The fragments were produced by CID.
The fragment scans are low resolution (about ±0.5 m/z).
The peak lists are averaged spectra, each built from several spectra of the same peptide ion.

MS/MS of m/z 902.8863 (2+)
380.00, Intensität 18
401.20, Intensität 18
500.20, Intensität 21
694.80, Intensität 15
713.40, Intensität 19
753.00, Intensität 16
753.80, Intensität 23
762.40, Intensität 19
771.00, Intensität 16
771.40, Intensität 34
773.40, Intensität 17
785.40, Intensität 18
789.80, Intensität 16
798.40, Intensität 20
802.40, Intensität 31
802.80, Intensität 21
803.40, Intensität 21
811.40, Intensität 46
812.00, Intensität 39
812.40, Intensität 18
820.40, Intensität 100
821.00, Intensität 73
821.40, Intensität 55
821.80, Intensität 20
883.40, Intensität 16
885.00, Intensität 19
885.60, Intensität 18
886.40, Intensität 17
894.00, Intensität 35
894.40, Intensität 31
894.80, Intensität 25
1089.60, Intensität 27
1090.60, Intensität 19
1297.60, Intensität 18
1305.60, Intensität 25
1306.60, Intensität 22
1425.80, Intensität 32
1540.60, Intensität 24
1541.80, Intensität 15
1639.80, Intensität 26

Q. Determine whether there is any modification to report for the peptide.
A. Yes. Modification entry: oxidation on M16.

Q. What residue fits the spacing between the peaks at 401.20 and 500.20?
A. Gap: 99.00 | Match: valine (V) | Residue mass: 99.07

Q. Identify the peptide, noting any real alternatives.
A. DGEVVSESTQHQQDVM[+15.9949]
Assignment confidence: 0.99
Other contenders: -

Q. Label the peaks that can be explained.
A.
y3 380.00
b4 401.20
b5 500.20
b13^2 713.40
b14^2 771.00
y6 773.40
b8-H2O 785.40
b15^2 820.40
y7-H2O 883.40
precursor-H2O^2 894.00
y9 1089.60
y9 13C 1090.60
b12 1297.60
y11 1305.60
y11 13C 1306.60
b13 1425.80
b14 1540.60
b15 1639.80

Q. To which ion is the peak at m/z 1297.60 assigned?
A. The identity of the m/z 1297.60 peak is b12: the first 12 residues (DGEVVSESTQHQ), charge 1+.

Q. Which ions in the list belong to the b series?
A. b4, b5, b12, b13, b14 and b15.

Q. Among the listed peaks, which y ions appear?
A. y3, y6, y9 and y11.

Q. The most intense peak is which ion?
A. At m/z 820.40 the ion is b15^2, which denotes the first 15 residues (DGEVVSESTQHQQDV), charge 2+.